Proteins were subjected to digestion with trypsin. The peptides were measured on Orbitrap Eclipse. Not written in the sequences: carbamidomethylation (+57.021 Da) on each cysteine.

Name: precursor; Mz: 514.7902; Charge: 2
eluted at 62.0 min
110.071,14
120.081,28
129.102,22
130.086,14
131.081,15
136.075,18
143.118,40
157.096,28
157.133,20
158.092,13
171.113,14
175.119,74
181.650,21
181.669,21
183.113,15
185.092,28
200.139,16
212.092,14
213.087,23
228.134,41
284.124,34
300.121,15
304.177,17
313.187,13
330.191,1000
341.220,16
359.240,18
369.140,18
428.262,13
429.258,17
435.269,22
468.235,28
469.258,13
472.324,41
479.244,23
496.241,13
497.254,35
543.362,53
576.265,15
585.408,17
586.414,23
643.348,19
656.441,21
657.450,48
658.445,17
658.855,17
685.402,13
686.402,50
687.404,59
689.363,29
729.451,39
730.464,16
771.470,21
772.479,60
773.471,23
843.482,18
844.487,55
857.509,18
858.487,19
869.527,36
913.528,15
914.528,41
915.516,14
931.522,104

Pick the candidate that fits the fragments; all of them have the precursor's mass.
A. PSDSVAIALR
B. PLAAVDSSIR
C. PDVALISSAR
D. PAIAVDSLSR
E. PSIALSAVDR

Selected: A, PSDSVAIALR. The b and y ions that match come to 8 for A, 2 for B, 3 for C, 2 for D and 4 for E.

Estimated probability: 0.99
Annotated peaks:
- a2, 157.096
- y1-NH3, 158.092
- y1, 175.119
- b2, 185.092
- b3, 300.121
- y3, 359.240
- b4-H2O, 369.140
- y4, 472.324
- y5, 543.362
- y8, 844.487
- y9, 931.522